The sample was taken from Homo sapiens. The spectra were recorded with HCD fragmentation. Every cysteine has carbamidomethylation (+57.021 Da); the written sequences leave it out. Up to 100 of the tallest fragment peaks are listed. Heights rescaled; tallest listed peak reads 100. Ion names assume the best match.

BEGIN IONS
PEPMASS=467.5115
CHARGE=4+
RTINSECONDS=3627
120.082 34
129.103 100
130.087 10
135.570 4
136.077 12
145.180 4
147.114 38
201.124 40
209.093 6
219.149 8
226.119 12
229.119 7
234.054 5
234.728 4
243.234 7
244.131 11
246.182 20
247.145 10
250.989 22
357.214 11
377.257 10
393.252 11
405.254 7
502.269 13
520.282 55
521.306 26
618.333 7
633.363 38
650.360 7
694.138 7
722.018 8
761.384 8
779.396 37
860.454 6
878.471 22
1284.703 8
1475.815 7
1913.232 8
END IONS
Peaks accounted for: y1+ +K at 147.114; y2+ +V at 246.182; y3+ +F at 393.252; y5+ +GA at 521.306; y6+ +E at 650.360; y7+ +E at 779.396; y8+ +V at 878.471; b2+ +LN(+0.98) at 229.119; b3+ +K at 357.214; b4+ +Y at 520.282; b5+ +I at 633.363; y1-H2O+ at 129.103; y1-NH3+ at 130.087; y7-H2O+ at 761.384; y8-H2O+ at 860.454; b4-H2O+ at 502.269; a2+ at 201.124; internal FV-CO at 219.149; internal N(+0.98)K at 244.131; internal FV at 247.145; internal KYI at 405.254; F immonium at 120.082; Y immonium at 136.077
Possible sequences:
1. LN(+0.98)KYILDKVEEGAFVK, 99%
Molecular formula: C87H139N19O26
Monoisotopic mass: 1866.0139 Da
Precursor mass error: +1.6 ppm
Bond coverage: 11 of 15
Protein's organism: Homo sapiens
Precursor neutral mass: 1866.017 Da
Residues the ladder does not order: L1-N2, L6-K8, G12-A13